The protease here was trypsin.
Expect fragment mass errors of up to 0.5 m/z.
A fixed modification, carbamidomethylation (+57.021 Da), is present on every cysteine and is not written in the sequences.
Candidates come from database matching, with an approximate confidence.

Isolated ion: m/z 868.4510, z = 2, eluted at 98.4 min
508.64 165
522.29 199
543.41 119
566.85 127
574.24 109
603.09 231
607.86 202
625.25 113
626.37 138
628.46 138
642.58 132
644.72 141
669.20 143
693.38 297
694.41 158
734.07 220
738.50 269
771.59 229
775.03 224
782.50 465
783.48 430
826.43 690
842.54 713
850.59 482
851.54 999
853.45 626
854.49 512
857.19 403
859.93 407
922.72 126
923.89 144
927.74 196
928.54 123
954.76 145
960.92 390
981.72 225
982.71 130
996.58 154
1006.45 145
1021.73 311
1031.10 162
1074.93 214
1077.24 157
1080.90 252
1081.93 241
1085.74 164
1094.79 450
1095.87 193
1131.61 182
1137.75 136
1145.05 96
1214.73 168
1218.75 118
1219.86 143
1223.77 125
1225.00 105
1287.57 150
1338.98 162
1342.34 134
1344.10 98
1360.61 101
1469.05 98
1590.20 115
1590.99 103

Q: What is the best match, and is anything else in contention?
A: GLVENELKAMEEFVK, probability 99%

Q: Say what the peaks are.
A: 522.29 (y4) | 782.50 (y6 +ME) | 853.45 (y7 +A) | 981.72 (y8 +K) | 1094.79 (y9 +L) | 1223.77 (y10 +E) | 734.07 (y12^2 +EN) | 642.58 (b6) | 954.76 (b9 +LKA) | 1085.74 (b10 +M) | 1214.73 (b11 +E) | 625.25 (b6-NH3) | 738.50 (b7-NH3) | 859.93 (p-H2O^2) | 982.71 (y8 M+1) | 1095.87 (y9 M+1)